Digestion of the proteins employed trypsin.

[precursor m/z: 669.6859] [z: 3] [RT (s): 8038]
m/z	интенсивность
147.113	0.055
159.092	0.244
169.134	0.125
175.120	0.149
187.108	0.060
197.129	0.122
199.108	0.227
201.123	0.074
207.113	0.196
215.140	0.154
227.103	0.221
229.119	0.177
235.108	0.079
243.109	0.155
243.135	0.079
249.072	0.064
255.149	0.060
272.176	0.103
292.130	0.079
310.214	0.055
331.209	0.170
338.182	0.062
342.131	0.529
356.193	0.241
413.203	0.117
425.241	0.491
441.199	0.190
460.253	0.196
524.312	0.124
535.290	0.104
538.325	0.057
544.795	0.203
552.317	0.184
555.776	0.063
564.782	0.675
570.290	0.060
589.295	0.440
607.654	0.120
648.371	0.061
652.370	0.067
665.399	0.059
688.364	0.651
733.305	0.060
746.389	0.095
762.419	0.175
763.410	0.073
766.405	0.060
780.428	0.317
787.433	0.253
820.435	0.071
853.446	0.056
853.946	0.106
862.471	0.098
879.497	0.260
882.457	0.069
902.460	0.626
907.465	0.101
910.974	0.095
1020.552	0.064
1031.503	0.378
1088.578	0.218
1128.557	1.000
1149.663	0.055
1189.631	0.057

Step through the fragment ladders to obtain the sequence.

The precursor, m/z 669.6859 with charge state 3+, has neutral mass 2006.036 Da.

y series read C-terminus first; origin at water plus a proton (19.018):
y1 175.120: +156.102 = R
y ion 331.209: +156.089 = a gap that could be R, or G + V
y ion 460.253: +129.044 = E
y ion 589.295: +129.042 = E
y ion 688.364: +99.069 = V
y ion 787.433: +99.069 = V
y ion 902.460: +115.027 = D
y ion 1031.503: +129.043 = E
y ion 1128.557: +97.054 = P
Gap between the last y ion and the whole peptide (MH+): 878.49 = unidentified residues

b ions, from the N-terminus, starting at a proton (1.007):
b2 243.109: +242.102 = a gap that could be N + Q
b3 356.193: +113.084 = L/I
b5 552.317: +196.124 = a gap that could be P + V
b6 665.399: +113.082 = L/I
b7 780.428: +115.029 = D
b8 879.497: +99.069 = V

That gives (242.102 Da)L(196.124 Da)LDVPEDVVEE(156.089 Da)R; these steps do not settle the rest. Mass does not tell L from I, so L stands for either.

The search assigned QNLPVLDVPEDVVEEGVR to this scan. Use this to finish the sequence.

QN accounts for the 242.102 gap (calc. 242.102).
PV accounts for the 196.124 gap (calc. 196.121).
GV accounts for the 156.089 gap (calc. 156.090).
Peptide mass: 2006.032 Da (calculated).

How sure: 99%
Peaks accounted for:
1128.557  y10
564.782  y10++
688.364  y6
902.460  y8
342.131  int. PED
425.241  int. PVLD
589.295  y5
1031.503  y9
780.428  b7
879.497  b8
787.433  y7
356.193  b3
199.108  int. PE-CO
227.103  int. PE
460.253  y4
441.199  int. DVPE
552.317  b5
229.119  int. LD
762.419  b7-H2O
331.209  y3
243.109  b2
175.120  y1
169.134  int. PV-CO
524.312  int. PVLDV
197.129  int. PV
535.290  b5-NH3
862.471  b8-NH3
201.123  int. LD-CO
555.776  y10-H2O++
338.182  b3-H2O
648.371  b6-NH3
665.399  b6
310.214  int. LPV